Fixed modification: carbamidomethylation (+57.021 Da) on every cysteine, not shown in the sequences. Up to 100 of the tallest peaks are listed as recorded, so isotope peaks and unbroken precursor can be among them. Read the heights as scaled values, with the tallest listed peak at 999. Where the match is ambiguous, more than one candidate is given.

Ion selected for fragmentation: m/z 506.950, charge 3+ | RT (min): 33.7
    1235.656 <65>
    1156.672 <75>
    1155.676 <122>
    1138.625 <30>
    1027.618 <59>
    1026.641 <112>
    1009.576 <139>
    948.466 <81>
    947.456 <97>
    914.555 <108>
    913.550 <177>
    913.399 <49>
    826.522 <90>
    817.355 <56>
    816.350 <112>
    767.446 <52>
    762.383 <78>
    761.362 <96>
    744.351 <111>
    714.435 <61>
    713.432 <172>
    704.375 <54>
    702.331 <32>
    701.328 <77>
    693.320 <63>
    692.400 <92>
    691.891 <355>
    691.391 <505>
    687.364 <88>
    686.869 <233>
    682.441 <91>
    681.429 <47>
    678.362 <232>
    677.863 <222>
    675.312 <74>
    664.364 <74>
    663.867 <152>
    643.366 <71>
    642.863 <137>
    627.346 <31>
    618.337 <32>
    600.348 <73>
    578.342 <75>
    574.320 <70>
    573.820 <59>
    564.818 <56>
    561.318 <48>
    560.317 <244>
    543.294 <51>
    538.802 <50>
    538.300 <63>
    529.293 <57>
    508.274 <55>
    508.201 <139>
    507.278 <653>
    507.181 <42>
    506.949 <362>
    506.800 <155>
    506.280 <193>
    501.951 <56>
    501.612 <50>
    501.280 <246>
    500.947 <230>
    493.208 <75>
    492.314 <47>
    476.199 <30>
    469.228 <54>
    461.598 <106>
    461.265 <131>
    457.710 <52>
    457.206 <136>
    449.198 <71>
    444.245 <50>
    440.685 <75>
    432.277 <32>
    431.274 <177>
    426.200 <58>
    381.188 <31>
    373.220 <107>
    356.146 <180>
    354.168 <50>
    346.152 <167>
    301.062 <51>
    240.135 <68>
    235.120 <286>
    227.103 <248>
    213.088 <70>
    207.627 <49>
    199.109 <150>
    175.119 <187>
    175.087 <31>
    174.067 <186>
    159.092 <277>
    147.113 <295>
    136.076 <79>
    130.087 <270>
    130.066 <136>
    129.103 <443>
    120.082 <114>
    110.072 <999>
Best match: HPEELSLLRAPEK
ID confidence: secure, 99%
Molecular formula: C67H111N19O21; Monoisotopic mass: 1517.8202 Da; Backbone bonds with an ion: 11 of 12; From protein: Fermitin family homolog 3 (FERMT3, Q86UX7); Taxon: Homo sapiens; Order not shown by the fragments: P11-E12
Labelled peaks: 110.072 -> immonium H, 129.103 -> y1-H2O, 130.066 -> y2-NH3++, 130.087 -> y1-NH3, 147.113 -> y1, 199.109 -> int(PE-CO), 227.103 -> int(PE), 235.120 -> b2, 346.152 -> b3-H2O, 356.146 -> int(PEE), 444.245 -> y4, 461.265 -> y12+++, 461.598 -> y12+++ isotope, 469.228 -> int(PEEL), 493.208 -> b4, 500.947 -> precursor-H2O+++, 501.280 -> precursor-NH3+++, 501.612 -> precursor-NH3+++ isotope, 501.951 -> precursor-NH3+++ 2nd isotope, 506.949 -> precursor+++, 529.293 -> b9-H2O++, 538.300 -> b9++, 538.802 -> b9++ isotope, 564.818 -> b10-H2O++, 573.820 -> b10++, 574.320 -> b10++ isotope, 578.342 -> y10++, 600.348 -> y5, 642.863 -> y11++, 643.366 -> y11++ isotope, 675.312 -> b6-H2O, 677.863 -> b12-H2O++, 678.362 -> b12-NH3++, 686.869 -> b12++, 691.391 -> y12++, 691.891 -> y12++ isotope, 693.320 -> b6, 713.432 -> y6, 714.435 -> y6 isotope, 826.522 -> y7, 913.550 -> y8, 914.555 -> y8 isotope, 1026.641 -> y9, 1155.676 -> y10, 1156.672 -> y10 isotope

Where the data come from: Material from Homo sapiens was analysed. Proteins were cut into peptides with trypsin. Precursors were fragmented using HCD.